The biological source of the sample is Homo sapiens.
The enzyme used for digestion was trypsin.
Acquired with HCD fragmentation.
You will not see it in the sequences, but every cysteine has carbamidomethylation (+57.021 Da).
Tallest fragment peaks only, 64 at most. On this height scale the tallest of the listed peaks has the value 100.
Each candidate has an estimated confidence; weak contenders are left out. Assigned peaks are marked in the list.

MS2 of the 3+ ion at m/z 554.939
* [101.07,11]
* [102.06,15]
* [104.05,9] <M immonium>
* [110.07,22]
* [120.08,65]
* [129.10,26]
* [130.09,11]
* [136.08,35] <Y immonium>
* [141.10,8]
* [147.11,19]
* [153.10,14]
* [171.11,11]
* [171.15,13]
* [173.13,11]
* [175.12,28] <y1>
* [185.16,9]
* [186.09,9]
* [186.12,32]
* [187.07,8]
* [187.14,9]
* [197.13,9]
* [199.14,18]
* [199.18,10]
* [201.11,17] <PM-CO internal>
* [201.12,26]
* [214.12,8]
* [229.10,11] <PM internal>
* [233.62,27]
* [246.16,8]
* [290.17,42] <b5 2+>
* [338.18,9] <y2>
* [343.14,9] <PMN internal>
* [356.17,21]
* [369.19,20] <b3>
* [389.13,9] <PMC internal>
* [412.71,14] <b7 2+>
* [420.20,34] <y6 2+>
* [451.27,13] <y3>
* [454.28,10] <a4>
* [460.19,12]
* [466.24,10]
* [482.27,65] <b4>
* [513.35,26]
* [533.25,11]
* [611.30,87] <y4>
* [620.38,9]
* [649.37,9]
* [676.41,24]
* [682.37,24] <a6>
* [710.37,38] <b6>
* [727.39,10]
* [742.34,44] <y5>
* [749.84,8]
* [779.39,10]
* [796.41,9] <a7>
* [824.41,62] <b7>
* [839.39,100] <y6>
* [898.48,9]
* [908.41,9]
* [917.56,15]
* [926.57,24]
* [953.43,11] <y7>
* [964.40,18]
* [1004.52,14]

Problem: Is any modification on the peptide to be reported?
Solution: No, none to report.

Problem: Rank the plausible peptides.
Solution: {"PRDIPMNPMCIYR": "99%"}

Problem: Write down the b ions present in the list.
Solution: b3, b4, b5, b6 and b7.

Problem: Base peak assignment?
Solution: What appears at m/z 839.39 is y6, namely the last 6 residues (PMCIYR), charge 1+.

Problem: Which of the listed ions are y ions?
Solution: y1, y2, y3, y4, y5, y6 and y7.

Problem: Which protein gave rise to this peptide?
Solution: Antithrombin-III (SERPINC1, P01008), residues 44 to 56.